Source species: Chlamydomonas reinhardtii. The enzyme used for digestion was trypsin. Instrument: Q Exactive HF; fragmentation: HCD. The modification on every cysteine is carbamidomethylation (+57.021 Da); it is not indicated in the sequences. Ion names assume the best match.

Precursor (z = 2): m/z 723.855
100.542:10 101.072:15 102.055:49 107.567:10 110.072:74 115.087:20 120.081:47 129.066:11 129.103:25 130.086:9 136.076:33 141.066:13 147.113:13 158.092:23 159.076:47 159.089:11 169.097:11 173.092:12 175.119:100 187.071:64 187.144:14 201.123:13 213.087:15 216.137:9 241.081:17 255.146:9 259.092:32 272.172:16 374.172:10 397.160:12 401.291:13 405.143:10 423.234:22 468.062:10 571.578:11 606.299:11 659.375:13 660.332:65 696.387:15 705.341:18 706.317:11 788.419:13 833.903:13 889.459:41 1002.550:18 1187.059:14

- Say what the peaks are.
  E immonium 102.055 | y(1)-NH3 158.092 | a(2) 159.076 | y(1) 175.119 | b(2) 187.071 | y(3) 401.291 | y(5) 659.375 | y(6) 788.419 | y(7) 889.459 | y(8) 1002.550

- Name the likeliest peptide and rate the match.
  GEEELTEEELLR
Reliability: confident
Competing matches: none

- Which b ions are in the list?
  b2.

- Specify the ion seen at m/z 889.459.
  m/z 889.459 corresponds to y(7), i.e. the last 7 residues (TEEELLR), charge 1+.